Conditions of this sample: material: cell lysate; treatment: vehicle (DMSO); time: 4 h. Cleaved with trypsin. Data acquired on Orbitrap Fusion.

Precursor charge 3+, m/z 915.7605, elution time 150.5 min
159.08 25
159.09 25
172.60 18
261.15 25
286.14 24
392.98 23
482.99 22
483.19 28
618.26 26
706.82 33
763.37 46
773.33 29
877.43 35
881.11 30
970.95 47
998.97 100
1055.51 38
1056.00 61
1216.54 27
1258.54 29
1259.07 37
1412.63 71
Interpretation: TGAGSDFLGWIDLPVDYDK[+58.0055]DEFAR (prob. 35%)
Precursor neutral mass: 2744.260 Da
Assignments:
159.08 25 b2
159.09 25 Imm-W
172.60 18 unassigned
261.15 25 unassigned
286.14 24 unassigned
392.98 23 unassigned
482.99 22 unassigned
483.19 28 unassigned
618.26 26 b7-H2O
706.82 33 y11++
763.37 46 y12++
773.33 29 unassigned
877.43 35 y14++
881.11 30 unassigned
970.95 47 unassigned
998.97 100 y16++
1055.51 38 y17++
1056.00 61 y17++ iso1
1216.54 27 unassigned
1258.54 29 unassigned
1259.07 37 unassigned
1412.63 71 y11